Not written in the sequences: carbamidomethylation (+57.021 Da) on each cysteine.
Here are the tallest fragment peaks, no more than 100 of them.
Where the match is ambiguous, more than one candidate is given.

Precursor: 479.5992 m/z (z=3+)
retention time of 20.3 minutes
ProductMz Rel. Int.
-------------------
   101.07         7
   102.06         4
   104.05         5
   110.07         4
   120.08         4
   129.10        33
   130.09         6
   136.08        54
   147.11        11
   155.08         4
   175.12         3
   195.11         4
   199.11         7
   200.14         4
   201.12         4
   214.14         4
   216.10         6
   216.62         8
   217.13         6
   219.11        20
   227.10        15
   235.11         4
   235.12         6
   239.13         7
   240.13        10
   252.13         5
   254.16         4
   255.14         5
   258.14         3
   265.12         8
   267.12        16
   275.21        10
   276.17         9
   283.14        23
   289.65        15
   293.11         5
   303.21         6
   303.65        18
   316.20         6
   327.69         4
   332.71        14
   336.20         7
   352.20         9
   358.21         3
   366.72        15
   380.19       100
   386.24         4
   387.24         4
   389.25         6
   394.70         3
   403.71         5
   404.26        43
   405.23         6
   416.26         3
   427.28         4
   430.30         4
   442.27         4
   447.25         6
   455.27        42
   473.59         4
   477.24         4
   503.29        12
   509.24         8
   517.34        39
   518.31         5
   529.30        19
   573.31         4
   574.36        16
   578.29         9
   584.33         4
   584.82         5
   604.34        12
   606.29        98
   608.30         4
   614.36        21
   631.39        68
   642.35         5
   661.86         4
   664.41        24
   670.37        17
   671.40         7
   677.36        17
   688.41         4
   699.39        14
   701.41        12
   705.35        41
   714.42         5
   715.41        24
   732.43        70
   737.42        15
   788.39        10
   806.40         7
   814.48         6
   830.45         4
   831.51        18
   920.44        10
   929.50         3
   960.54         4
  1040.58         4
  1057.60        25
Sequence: PPGQPEVTNITRK (confident)
Molecular formula: C62H105N19O20
Theoretical neutral mass: 1435.7783 Da
Explained intensity: 65%
Bonds covered: 12 of 12
Protein's organism: Homo sapiens
Termini: one end was not made by the enzyme
Order taken from the database: none
Marked peaks: imm. Q (101.07), imm. E (102.06), y1-H2O (129.10), y1-NH3 (130.09), y1 (147.11), int PG (155.08), b2 (195.11), int PE-CO (199.11), int VT (201.12), int TN (216.10), int PE (227.10), b3 (252.13), int PGQ (283.14), y2 (303.21), y5²⁺ (316.20), a4 (352.20), y6-NH3²⁺ (358.21), y6²⁺ (366.72), b4 (380.19), y3-NH3 (387.24), y3 (404.26), y7²⁺ (416.26), y12³⁺ (447.25), p-H2O³⁺ (473.59), b5 (477.24), int PGQPE (509.24), y4 (517.34), y9²⁺ (529.30), a6 (578.29), y10-H2O²⁺ (584.33), y10-NH3²⁺ (584.82), b6 (606.29), int PGQPEV (608.30), y5-NH3 (614.36), y5 (631.39), y12-NH3²⁺ (661.86), y12²⁺ (670.37), a7 (677.36), b7 (705.35), y6-H2O (714.42), y6-NH3 (715.41), y6 (732.43), b8-H2O (788.39), b8 (806.40), y7-NH3 (814.48), y7 (831.51), b9 (920.44), y8 (960.54), y9-NH3 (1040.58), y9 (1057.60)

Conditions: The sample derives from Homo sapiens. Sample details: material: right atrium biopsy; clinical group: mitral valve regurgitation; fraction: 11. enzyme=trypsin. The instrument was Q Exactive, and the fragmentation method was HCD.